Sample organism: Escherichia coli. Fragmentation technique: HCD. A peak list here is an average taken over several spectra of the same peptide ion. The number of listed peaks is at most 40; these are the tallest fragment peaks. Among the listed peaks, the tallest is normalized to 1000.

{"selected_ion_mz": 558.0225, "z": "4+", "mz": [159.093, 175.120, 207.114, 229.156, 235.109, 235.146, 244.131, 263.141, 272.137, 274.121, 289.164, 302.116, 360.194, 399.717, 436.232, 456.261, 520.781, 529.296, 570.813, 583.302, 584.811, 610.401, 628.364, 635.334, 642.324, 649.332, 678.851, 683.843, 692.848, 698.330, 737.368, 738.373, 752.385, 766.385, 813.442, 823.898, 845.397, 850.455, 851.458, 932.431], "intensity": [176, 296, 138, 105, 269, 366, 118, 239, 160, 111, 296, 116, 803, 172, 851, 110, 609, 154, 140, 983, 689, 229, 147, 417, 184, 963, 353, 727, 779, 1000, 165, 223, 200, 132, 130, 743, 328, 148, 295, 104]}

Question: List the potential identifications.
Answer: ARGELDRIEQESFDFFNR 99%

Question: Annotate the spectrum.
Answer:
* 175.120 = y1
* 289.164 = y2
* 436.232 = y3
* 583.302 = y4
* 698.330 = y5
* 845.397 = y6
* 932.431 = y7
* 642.324 = b6
* 399.717 = b7²⁺
* 456.261 = b8²⁺
* 520.781 = b9²⁺
* 584.811 = b10²⁺
* 649.332 = b11²⁺
* 692.848 = b12²⁺
* 766.385 = b13²⁺
* 823.898 = b14²⁺
* 272.137 = y2-NH3
* 683.843 = b12-H2O²⁺
* 207.114 = int SF-CO
* 235.109 = int SF

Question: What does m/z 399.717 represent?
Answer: The annotation at m/z 399.717 is b7²⁺, which stands for the first 7 residues (ARGELDR), charge 2+.

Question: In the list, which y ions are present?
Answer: y1, y2, y3, y4, y5, y6 and y7.

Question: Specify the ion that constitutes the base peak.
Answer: m/z 698.330 is assigned as y5, that is, the last 5 residues (DFFNR), charge 1+.

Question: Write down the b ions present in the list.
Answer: b6, b7, b8, b9, b10, b11, b12, b13 and b14.